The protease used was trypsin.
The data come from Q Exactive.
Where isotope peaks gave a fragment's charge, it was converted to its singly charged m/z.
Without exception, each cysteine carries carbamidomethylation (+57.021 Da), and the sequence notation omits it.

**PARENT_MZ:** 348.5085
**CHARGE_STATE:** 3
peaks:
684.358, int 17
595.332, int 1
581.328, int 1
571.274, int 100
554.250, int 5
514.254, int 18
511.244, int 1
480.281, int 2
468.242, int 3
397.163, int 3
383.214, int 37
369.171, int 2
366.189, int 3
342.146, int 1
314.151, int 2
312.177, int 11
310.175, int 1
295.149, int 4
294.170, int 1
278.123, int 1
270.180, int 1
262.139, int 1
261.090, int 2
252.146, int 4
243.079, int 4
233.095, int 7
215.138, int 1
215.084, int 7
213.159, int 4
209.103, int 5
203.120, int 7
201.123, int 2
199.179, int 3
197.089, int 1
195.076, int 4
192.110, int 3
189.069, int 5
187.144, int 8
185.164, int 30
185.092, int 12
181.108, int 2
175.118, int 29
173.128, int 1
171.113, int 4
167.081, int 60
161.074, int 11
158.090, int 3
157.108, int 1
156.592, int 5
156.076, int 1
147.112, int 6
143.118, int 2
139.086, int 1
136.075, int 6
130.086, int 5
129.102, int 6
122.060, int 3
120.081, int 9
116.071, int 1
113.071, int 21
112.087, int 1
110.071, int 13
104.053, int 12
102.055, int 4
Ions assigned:
102.06,a(1)
104.05,immonium M
110.07,immonium H
112.09,immonium R-17
143.12,int. IG-28
156.59,y(2)^2+
157.11,y(1)-18
158.09,y(1)-17
161.07,int. GM-28
171.11,int. IG
175.12,y(1)
181.11,int. AH-28
185.16,int. VI-28
189.07,int. GM
192.11,y(3)^2+
209.10,int. AH
213.16,int. VI
233.10,a(2)
243.08,b(2)-18
261.09,b(2)
270.18,int. VIG
295.15,y(2)-17
312.18,y(2)
342.15,b(3)-18
366.19,y(3)-17
383.21,y(3)
397.16,int. GMAH
514.25,y(4)
554.25,y(5)-17
571.27,y(5)
684.36,y(6)
Proposed sequence: EMVIGMAHR
Confidence: confident
PTMs: none
Elemental formula: C43H74N14O12S2
Precursor mass error: -1.5 ppm
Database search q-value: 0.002
Observed mass: 1042.504 Da